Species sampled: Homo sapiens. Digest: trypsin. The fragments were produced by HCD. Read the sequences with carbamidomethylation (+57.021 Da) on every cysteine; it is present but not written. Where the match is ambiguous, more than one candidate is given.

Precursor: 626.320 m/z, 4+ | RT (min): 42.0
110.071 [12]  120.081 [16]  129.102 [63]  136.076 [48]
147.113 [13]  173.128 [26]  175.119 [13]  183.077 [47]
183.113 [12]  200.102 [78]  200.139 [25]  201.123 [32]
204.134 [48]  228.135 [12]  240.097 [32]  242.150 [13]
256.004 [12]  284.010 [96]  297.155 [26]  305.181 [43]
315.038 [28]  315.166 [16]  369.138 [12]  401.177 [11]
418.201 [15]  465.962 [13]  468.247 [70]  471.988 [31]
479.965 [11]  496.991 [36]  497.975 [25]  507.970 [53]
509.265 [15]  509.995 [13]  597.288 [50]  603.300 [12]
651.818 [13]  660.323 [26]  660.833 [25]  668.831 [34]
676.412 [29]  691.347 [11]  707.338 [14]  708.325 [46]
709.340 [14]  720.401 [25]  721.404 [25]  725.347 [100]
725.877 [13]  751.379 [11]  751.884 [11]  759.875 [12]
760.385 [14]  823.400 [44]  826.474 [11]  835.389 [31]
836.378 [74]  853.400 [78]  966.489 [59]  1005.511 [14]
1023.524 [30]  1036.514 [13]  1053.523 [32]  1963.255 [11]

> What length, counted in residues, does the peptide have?
Length: 23 residues.

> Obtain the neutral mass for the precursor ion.
The expression (m/z − 1.00728) × 4 evaluates to 2501.251 Da.

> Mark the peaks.
110.071 [imm H], 129.102 [y1-H2O], 136.076 [imm Y], 147.113 [y1], 173.128 [int SL-CO], 183.077 [b2-NH3], 183.113 [int SL-H2O], 200.102 [b2], 200.139 [int LN-CO], 201.123 [int SL], 204.134 [y2], 228.135 [int LN], 242.150 [int LQ], 297.155 [int NSL-H2O], 305.181 [y3], 315.166 [int NSL], 401.177 [b4], 418.201 [y7-H2O++], 468.247 [y4], 597.288 [y5], 603.300 [b12-NH3++], 660.323 [b13-NH3++], 668.831 [b13++], 707.338 [y6-H2O], 708.325 [y6-NH3], 725.347 [y6], 760.385 [b15-NH3++], 835.389 [y7-H2O], 836.378 [y7-NH3], 853.400 [y7], 966.489 [y8], 1053.523 [y9]

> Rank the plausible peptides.
* AQNSLGSQHVSLNLSLQQEYTGK [confident]

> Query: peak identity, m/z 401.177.
The ion observed at m/z 401.177 is b4. It represents the first 4 residues (AQNS), charge 1+.